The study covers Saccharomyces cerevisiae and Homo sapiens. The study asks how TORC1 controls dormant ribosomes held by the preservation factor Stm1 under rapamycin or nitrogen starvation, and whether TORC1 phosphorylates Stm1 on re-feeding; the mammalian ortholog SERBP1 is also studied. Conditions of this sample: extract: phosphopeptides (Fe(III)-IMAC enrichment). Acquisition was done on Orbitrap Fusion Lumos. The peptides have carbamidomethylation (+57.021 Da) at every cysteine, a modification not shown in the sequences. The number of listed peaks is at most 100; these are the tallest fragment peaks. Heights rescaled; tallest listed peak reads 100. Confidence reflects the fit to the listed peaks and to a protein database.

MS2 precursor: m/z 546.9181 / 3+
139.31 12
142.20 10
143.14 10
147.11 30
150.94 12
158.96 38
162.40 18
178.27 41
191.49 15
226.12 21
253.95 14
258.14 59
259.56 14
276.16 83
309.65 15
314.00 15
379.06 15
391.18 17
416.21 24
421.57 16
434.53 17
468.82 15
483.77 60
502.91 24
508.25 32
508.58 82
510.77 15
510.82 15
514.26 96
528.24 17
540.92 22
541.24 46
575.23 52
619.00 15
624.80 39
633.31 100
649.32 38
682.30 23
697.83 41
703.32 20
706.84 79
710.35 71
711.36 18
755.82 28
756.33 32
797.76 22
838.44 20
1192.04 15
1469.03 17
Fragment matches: 633.31 is b11-H3PO4++, 514.26 is p-H3PO4+++, 276.16 is y2+, 706.84 is y12-H3PO4++, 710.35 is y6-H3PO4+, 483.77 is y8-H3PO4++, 258.14 is y2-H2O+, 575.23 is b5+, 541.24 is p-NH3+++, 697.83 is b12-H3PO4++, 649.32 is y11-H3PO4++, 756.33 is y12++ iso1, 147.11 is y1+, 755.82 is y12++, 416.21 is b7++, 682.30 is b11++, 540.92 is p-H2O+++, 226.12 is b2-H2O+, 838.44 is y7-H3PO4+, 703.32 is b6+, 711.36 is y6-H3PO4+ iso1, 528.24 is y4+, 391.18 is y3+
Possible sequences: {"KDSEDKKS[Phospho]LHDEK": "99%"}
Elemental formula: C64H108N19O29P | Calculated mass: 1637.7298 Da | Precursor mass error: +1.6 ppm | Cleavages seen: 8 of 12 | Observed mass: 1637.732 Da | Order not shown by the fragments: D2-D5, S8-L9